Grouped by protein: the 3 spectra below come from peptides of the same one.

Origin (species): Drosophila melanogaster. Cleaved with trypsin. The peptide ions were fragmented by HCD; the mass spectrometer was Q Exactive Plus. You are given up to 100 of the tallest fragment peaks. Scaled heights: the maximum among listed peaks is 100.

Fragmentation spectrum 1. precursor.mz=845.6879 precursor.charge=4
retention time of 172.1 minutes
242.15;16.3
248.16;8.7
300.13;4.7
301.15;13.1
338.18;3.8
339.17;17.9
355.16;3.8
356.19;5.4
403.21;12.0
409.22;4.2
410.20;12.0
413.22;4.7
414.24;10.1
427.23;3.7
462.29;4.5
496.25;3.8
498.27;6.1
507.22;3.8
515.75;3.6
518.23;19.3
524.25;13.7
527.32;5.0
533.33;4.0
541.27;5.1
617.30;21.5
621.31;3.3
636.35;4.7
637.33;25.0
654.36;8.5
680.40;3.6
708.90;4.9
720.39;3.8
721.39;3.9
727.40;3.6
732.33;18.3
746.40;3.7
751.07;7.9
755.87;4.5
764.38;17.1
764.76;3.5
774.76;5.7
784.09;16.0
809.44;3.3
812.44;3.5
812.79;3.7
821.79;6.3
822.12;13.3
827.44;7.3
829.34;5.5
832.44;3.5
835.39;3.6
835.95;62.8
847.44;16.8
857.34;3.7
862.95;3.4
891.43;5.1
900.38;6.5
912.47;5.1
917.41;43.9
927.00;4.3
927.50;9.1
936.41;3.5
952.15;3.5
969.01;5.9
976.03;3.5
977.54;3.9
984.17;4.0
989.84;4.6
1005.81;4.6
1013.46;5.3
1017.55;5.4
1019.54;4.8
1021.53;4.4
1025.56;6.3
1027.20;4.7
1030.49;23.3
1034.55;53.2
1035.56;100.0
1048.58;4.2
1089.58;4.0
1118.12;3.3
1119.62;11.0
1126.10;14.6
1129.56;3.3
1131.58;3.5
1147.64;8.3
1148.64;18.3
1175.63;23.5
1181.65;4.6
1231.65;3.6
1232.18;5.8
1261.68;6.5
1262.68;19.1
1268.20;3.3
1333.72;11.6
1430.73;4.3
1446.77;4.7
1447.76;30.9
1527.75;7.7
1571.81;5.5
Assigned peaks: 403.21 = y3 | 518.23 = y4 | 617.30 = y5 | 732.33 = y6 | 917.41 = y8 | 1030.49 = y9 | 515.75 = y9++ | 1129.56 = y10 | 1527.75 = y14 | 764.38 = y14++ | 1027.20 = y28+++ | 301.15 = b3 | 414.24 = b4 | 527.32 = b5 | 727.40 = b7 | 977.54 = b9 | 1048.58 = b10 | 1119.62 = b11 | 927.00 = b17++ | 1126.10 = b21++ | 751.07 = b21+++ | 1175.63 = b22++ | 784.09 = b22+++ | 1232.18 = b23++ | 821.79 = b23+++ | 829.34 = y7-NH3 | 900.38 = y8-NH3 | 1013.46 = y9-NH3 | 755.87 = y14-NH3++ | 498.27 = internal-PPGFV | 524.25 = internal-EEHK | 822.12 = b23+++ iso1 | 927.50 = b17++ iso1
Putative peptide: TAQLIEALHAAPEEHKIPPGFVLANDVDNNR - 0.99
Likely interfering peptide: QINANLPQEFATLTK (2+), giving 242.15 = b2 | 248.16 = y2 | 356.19 = b3 | 427.23 = b4 | 462.29 = y4 | 533.33 = y5 | 541.27 = b5 | 654.36 = b6 | 680.40 = y6 | 809.44 = y7 | 1034.55 = y9 | 1147.64 = y10 | 1261.68 = y11 | 1446.77 = y13

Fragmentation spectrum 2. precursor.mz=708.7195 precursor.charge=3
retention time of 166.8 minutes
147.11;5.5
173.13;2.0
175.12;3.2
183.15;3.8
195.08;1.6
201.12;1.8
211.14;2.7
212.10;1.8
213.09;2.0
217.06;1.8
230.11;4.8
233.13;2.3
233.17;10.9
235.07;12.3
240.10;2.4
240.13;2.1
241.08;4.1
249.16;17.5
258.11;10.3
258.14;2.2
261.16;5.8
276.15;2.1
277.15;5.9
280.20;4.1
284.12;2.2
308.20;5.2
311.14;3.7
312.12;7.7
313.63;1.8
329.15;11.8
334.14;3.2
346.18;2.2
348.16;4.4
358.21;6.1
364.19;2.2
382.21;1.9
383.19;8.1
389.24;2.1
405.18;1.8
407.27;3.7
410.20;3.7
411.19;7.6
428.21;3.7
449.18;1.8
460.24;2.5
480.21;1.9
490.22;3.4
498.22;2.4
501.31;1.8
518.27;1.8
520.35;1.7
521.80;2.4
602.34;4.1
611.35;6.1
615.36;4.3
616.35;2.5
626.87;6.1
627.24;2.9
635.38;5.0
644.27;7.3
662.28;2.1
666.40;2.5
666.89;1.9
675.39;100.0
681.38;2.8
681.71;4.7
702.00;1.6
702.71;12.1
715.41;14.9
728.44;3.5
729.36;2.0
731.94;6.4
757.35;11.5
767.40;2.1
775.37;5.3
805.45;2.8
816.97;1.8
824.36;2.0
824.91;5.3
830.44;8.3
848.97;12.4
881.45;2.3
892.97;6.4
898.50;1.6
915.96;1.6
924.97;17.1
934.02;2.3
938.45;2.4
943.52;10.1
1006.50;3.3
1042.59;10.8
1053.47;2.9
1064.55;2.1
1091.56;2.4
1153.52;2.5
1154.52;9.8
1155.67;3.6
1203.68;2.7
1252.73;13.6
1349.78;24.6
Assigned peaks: 147.11 = y1 | 460.24 = y4 | 715.41 = y6 | 358.21 = y6++ | 830.44 = y7 | 943.52 = y8 | 1042.59 = y9 | 521.80 = y9++ | 1155.67 = y10 | 1252.73 = y11 | 626.87 = y11++ | 1349.78 = y12 | 675.39 = y12++ | 731.94 = y13++ | 805.45 = y14++ | 848.97 = y15++ | 898.50 = y16++ | 934.02 = y17++ | 258.11 = b2 | 329.15 = b3 | 428.21 = b4 | 662.28 = b6 | 775.37 = b7 | 816.97 = y15-CH4SO++ | 240.10 = b2-H2O | 241.08 = b2-NH3 | 311.14 = b3-H2O | 312.12 = b3-NH3 | 410.20 = b4-H2O | 411.19 = b4-NH3 | 498.22 = b5-NH3 | 644.27 = b6-H2O | 757.35 = b7-H2O | 1064.55 = b10-H2O | 230.11 = a2 | 702.71 = precursor-H2O+++ | 183.15 = internal-IP-CO | 211.14 = internal-IP | 217.06 = internal-SM(ox)-H2O | 235.07 = internal-SM(ox) | 240.13 = internal-AVS-H2O | 258.14 = internal-AVS | 308.20 = internal-IPP | 334.14 = internal-VSM(ox) | 348.16 = internal-SM(ox)I | 405.18 = internal-AVSM(ox) | 407.27 = internal-PPIV | 520.35 = internal-PPIVL
Putative peptide: QEAVSM(ox)IPPIVLDVRPTDK - 0.99

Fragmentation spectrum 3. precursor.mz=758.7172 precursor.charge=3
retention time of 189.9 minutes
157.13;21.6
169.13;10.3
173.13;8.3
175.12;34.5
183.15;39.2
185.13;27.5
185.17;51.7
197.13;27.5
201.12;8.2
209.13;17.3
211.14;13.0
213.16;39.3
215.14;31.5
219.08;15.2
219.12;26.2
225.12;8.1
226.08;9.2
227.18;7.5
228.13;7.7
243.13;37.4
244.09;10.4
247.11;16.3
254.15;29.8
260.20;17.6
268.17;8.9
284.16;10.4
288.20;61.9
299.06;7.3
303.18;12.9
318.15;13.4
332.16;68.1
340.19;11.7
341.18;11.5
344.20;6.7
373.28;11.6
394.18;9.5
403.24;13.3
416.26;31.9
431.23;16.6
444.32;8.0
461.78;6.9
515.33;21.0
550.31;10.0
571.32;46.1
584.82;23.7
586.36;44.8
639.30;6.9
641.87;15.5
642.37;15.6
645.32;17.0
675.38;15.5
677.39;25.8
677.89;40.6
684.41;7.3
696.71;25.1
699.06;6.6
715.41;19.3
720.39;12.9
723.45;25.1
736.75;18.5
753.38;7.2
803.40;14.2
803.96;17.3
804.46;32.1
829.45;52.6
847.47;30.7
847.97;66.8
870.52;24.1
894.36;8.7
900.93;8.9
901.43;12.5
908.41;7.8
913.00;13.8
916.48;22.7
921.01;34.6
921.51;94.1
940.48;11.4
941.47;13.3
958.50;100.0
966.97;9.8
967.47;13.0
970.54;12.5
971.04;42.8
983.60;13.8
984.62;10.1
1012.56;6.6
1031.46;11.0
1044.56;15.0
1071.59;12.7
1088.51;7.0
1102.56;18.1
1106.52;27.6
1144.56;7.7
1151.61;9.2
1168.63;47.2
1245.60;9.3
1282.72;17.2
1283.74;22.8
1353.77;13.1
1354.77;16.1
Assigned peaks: 175.12 = y1 | 303.18 = y2 | 416.26 = y3 | 515.33 = y4 | 586.36 = y5 | 715.41 = y6 | 829.45 = y7 | 958.50 = y8 | 1071.59 = y9 | 1168.63 = y10 | 584.82 = y10++ | 213.16 = b2 | 1106.52 = b9 | 940.48 = y8-H2O | 941.47 = y8-NH3 | 1151.61 = y10-NH3 | 1088.51 = b9-H2O | 185.17 = a2 | 340.19 = internal-PIE
Putative peptide: LVYSTC(nem)SLNPIENEAVLQR - 0.99

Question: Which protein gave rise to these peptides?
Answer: tRNA (cytosine(34)-C(5))-methyltransferase (Nsun2, Q9W4M9).

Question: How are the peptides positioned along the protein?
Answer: QEAVSMIPPIVLDVRPTDK (161-179), TAQLIEALHAAPEEHKIPPGFVLANDVDNNR (191-221), LVYSTCSLNPIENEAVLQR (318-336).

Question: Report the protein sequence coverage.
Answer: Residue count: 69 covered of 746 total (9%).